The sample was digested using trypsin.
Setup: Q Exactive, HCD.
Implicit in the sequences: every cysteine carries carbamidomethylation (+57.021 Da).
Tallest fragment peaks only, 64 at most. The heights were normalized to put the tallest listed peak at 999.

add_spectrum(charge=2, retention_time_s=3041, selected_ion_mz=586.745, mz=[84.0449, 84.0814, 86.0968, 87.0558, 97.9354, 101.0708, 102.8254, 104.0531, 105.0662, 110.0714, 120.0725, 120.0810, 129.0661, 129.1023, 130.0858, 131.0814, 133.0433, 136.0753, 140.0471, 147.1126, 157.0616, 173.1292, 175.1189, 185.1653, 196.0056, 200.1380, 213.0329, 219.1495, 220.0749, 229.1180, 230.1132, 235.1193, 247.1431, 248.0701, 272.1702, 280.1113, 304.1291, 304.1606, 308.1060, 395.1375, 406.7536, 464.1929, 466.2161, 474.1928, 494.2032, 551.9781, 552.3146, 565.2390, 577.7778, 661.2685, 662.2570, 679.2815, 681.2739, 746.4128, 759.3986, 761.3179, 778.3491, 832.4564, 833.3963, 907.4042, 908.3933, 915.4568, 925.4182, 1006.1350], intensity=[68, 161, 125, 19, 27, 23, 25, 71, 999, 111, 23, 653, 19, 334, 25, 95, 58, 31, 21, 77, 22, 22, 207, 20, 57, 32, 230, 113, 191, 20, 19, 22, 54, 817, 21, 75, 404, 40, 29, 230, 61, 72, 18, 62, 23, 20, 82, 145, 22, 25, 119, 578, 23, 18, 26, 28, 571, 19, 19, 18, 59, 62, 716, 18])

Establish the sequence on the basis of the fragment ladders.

The precursor appears at m/z 586.745 with charge 2+; its neutral mass is 1171.475 Da.

For the y series, read from the C-terminus and start from water plus a proton (19.018):
y1 175.1189: +156.1011 = R
y2 304.1606: +129.0417 = E
y3 464.1929: +160.0323 = C(+57.02)
y4 565.2390: +101.0461 = T
y5 679.2815: +114.0425 = N
y6 778.3491: +99.0676 = V
y7 925.4182: +147.0691 = F
End of the y ladder to MH+: 247.06 = a mass that would fit C(+57.02) + S

For the b series, read from the N-terminus and start from a proton (1.007):
b2 248.0701: +247.0628 = a mass that would fit C(+57.02) + S
b3 395.1375: +147.0674 = F
b4 494.2032: +99.0657 = V

Sequence with mass gaps: (247.0628 Da)FVNTCER.

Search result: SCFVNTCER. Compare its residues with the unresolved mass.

- SC[+57.0215]: calculated 247.063, observed 247.0628
Its calculated mass is 1171.475 Da, and the precursor gives 1171.475.

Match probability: 0.99
Peak labels: immonium E-H2O (84.0449), immonium N (87.0558), immonium F (120.0810), immonium C(cam) (133.0433), y1 (175.1189), int. FV-CO (219.1495), a2 (220.0749), int. FV (247.1431), b2 (248.0701), int. CF-CO (280.1113), y2 (304.1606), int. CF (308.1060), b3 (395.1375), y3 (464.1929), b4 (494.2032), y4 (565.2390), y5-H2O (661.2685), y5-NH3 (662.2570), y5 (679.2815), y6-NH3 (761.3179), y6 (778.3491), y7-H2O (907.4042), y7-NH3 (908.3933), y7 (925.4182)